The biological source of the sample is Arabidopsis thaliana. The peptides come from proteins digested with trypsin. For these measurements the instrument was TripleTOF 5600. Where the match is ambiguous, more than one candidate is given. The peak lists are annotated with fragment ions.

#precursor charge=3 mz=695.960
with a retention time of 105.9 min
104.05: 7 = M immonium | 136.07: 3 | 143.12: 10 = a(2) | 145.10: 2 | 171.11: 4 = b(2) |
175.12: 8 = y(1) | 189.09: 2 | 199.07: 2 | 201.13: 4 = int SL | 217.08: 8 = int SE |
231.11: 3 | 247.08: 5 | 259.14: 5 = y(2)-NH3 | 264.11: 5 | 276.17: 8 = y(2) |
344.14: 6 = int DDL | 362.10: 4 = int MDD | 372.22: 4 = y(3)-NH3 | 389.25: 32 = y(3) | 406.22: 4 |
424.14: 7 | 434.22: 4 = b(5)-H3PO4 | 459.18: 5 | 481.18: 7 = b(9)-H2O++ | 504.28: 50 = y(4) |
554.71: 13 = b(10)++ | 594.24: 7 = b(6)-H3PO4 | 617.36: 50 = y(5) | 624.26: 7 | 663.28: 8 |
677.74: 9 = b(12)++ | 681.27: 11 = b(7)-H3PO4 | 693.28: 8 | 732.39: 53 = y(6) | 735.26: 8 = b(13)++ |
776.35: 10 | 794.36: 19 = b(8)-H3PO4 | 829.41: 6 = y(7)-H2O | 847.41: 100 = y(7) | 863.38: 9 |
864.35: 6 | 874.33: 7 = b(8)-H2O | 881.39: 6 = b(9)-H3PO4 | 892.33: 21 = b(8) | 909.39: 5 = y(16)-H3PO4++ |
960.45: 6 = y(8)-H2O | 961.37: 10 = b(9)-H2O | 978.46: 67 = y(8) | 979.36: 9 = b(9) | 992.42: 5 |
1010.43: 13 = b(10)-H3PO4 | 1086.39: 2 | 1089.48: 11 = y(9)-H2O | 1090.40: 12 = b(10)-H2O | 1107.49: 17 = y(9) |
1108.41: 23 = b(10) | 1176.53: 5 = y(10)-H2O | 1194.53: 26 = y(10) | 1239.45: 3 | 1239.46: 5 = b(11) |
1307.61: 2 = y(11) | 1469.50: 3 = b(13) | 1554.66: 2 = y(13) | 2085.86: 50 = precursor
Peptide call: AVGS[Phospho]HC[Carbamidomethyl]SLSEMDDLDLTR
How sure: near certain, 99%
Modifications: phosphorylation on S4 and carbamidomethylation on C6
Molecular formula: C80H133N24O35PS2
Explained intensity: 88%
From protein: Alkaline/neutral invertase CINV1 (CINV1, Q9LQF2)
Location: 8-25
Organism: Arabidopsis thaliana
Neutral mass: 2084.858 Da